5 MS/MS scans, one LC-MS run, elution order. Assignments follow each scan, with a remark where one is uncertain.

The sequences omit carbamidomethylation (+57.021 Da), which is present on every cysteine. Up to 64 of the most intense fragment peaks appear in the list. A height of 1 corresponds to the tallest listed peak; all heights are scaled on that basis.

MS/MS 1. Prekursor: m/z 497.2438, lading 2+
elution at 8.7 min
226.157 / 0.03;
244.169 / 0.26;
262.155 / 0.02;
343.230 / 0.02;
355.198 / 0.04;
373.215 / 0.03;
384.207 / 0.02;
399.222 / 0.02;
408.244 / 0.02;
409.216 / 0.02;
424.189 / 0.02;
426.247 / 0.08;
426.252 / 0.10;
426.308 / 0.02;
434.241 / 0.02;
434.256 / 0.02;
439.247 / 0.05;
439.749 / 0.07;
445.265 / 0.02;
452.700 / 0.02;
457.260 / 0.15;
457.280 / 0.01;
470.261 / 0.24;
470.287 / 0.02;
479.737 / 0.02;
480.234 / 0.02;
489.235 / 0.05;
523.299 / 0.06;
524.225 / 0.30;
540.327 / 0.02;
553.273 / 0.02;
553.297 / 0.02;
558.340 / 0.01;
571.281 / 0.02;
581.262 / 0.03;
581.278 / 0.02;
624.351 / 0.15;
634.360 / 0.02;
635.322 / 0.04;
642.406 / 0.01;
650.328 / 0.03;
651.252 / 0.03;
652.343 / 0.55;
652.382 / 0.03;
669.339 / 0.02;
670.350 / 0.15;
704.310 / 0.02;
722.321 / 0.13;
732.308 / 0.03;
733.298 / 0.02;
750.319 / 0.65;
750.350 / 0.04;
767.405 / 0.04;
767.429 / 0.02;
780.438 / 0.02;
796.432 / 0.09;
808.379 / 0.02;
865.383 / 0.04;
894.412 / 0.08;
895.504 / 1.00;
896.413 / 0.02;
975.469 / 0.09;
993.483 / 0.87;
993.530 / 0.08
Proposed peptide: VS(ph)RTPEPK
Reliability: 60%
Next best: VSRT(ph)PEPK, probability 40%
Identified fragments for the leading candidate: 244.169 -> y2+ +PK, 373.215 -> y3+ +E, 470.261 -> y4+ +P, 894.412 -> y7+ +S(ph)RT, 524.225 -> b4+, 750.319 -> b6+ +PE, 424.189 -> b7++ +P, 226.157 -> y2-H2O+, 355.198 -> y3-H2O+, 553.297 -> y5-H2O+, 796.432 -> y7-H3PO4+, 426.247 -> b4-H3PO4+, 523.299 -> b5-H3PO4+, 262.155 -> b5-H3PO4++, 652.343 -> b6-H3PO4+, 732.308 -> b6-H2O+, 733.298 -> b6-NH3+, 722.321 -> a6+, 993.483 -> precursor+

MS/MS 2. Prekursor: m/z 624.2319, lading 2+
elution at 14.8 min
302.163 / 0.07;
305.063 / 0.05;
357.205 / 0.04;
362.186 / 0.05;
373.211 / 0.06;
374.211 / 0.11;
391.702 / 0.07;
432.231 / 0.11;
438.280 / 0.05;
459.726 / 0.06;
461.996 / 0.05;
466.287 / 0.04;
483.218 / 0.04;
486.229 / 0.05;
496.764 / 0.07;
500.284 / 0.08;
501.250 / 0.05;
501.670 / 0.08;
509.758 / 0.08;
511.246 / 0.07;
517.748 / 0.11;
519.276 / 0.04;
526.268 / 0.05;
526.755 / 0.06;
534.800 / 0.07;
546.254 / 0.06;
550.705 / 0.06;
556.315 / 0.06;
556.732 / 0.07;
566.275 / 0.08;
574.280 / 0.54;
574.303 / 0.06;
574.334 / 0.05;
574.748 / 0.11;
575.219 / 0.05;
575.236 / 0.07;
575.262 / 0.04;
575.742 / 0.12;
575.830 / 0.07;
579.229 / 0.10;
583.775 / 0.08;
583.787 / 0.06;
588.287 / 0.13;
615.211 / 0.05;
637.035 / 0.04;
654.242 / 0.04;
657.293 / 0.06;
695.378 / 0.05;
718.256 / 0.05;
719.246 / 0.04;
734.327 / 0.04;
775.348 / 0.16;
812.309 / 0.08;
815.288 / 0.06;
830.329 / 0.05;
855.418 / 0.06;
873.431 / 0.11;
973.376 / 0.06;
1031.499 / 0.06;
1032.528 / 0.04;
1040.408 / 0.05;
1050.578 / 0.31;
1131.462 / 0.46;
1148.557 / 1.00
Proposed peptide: HS(ph)LSGSS(ph)PGMK
Reliability: 60%
Next best: HSLS(ph)GSS(ph)PGMK, probability 10%; HS(ph)LSGS(ph)SPGMK, probability 10%
Identified fragments for the leading candidate: 432.231 -> y4+, 305.063 -> b2+ +HS(ph), 501.250 -> y5-H3PO4+, 588.287 -> y6-H3PO4+, 812.309 -> y8-H2O+, 718.256 -> b7-H3PO4+, 575.236 -> precursor-H3PO4++

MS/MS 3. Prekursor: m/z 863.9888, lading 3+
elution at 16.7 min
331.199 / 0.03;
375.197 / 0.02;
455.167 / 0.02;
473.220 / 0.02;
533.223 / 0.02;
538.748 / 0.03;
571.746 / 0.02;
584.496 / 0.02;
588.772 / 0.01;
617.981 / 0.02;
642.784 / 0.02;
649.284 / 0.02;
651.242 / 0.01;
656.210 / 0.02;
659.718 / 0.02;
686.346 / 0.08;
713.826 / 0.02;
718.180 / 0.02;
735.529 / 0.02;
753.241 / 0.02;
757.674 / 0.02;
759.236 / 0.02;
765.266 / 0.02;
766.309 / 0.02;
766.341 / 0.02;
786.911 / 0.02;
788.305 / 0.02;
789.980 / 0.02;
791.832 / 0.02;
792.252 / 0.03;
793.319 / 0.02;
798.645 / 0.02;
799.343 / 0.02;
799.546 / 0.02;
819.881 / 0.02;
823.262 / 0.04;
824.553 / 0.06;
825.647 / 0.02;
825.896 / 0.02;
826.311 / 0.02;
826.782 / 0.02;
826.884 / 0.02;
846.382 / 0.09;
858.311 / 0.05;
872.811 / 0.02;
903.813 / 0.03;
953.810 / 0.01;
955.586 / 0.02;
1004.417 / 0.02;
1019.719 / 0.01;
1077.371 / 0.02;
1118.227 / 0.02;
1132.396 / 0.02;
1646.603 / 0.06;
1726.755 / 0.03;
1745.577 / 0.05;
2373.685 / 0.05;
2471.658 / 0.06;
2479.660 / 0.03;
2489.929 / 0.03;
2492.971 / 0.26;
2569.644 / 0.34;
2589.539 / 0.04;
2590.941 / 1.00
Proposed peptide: HT(ph)PNTSDNEGS(ph)DTEVCGPNSPSK
Reliability: 15%
Next best: HT(ph)PNTSDNEGSDT(ph)EVCGPNSPSK, probability 10%; HTPNTS(ph)DNEGS(ph)DTEVCGPNSPSK, probability 5%; HT(ph)PNTS(ph)DNEGSDTEVCGPNSPSK, probability 5%
Identified fragments for the leading candidate: 331.199 -> y3+ +PSK, 686.346 -> y7+, 846.382 -> y8+ +C, 473.220 -> y9++ +V, 823.262 -> b14++, 1646.603 -> b15-H3PO4+, 903.813 -> b16-H3PO4++, 858.311 -> precursor-NH3+++

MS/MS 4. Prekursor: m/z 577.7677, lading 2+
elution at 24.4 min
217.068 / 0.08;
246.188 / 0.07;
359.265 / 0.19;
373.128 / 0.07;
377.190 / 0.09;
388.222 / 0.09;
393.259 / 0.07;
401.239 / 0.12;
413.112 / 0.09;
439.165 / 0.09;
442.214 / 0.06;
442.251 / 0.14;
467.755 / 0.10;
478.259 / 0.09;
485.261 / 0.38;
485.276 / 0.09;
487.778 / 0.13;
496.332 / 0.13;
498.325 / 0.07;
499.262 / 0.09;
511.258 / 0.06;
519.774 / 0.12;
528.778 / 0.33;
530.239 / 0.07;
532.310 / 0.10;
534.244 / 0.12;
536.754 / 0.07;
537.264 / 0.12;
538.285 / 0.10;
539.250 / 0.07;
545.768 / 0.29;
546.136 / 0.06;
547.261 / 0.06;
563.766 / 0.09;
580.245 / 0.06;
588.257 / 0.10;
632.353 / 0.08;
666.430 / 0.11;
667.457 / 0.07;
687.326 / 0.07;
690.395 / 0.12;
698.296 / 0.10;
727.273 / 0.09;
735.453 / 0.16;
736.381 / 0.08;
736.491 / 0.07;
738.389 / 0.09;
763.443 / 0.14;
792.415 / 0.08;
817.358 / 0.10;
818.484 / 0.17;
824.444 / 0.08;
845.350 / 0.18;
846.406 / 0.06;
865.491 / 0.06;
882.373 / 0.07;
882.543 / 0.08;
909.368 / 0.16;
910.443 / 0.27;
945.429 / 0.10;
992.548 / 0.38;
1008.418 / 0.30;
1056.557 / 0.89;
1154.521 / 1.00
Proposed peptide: SSM(ox)S(ph)GLHLVK
Reliability: 75%
Next best: SS(ph)M(ox)SGLHLVK, probability 20%
Identified fragments for the leading candidate: 359.265 -> y3+ +LVK, 496.332 -> y4+ +H, 666.430 -> y6+ +GL, 534.244 -> y9++ +SM(ox)S(ph), 546.136 -> b5+, 909.368 -> b8+ +LHL, 1008.418 -> b9+ +V, 735.453 -> y7-H3PO4+, 485.261 -> y9-H3PO4++, 698.296 -> b7-H3PO4+, 910.443 -> b9-H3PO4+, 528.778 -> precursor-H3PO4++, 545.768 -> precursor-CH4SO++, 1154.521 -> precursor+

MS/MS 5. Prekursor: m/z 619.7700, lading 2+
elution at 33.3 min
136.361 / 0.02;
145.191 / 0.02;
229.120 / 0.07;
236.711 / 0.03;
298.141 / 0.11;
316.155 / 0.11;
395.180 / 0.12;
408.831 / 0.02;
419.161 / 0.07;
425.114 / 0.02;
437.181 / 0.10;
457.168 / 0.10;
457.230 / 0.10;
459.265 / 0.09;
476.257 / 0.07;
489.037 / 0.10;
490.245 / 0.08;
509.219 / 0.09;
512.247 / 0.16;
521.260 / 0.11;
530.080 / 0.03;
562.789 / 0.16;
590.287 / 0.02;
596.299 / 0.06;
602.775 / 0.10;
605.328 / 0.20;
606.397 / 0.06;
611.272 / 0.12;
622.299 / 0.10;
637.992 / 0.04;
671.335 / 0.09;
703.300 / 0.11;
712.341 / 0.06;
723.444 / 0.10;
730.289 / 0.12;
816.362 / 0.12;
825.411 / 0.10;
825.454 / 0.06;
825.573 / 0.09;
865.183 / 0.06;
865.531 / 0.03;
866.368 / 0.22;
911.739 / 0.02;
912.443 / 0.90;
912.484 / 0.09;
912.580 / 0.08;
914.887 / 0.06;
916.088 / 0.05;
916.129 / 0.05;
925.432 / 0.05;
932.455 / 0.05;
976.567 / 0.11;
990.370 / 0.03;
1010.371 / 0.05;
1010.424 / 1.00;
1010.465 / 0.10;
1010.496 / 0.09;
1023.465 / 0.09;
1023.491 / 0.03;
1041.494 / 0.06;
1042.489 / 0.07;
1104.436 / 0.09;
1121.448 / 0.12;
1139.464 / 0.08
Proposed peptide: VESGYFS(ph)LEK
Reliability: 99%
Calculated monoisotopic mass: 1237.5268 Da
Precursor mass error: -1.1 ppm
Explained intensity: 46%
Identified fragments: 703.300 -> y5+, 866.368 -> y6+ +Y, 1010.424 -> y8+ +SG, 1139.464 -> y9+ +E, 229.120 -> b2+ +VE, 316.155 -> b3+ +S, 605.328 -> y5-H3PO4+, 825.411 -> y7-H3PO4+, 912.443 -> y8-H3PO4+, 1041.494 -> y9-H3PO4+, 1121.448 -> y9-H2O+, 298.141 -> b3-H2O+, 1042.489 -> y9-H3PO4+ isotope

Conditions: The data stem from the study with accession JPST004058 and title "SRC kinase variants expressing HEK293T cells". The analysed material came from Homo sapiens. Experimental condition: strain: HEK293T; material: cell lysate; extract: TiO2 phosphopeptide enrichment. Proteolytic enzyme: trypsin.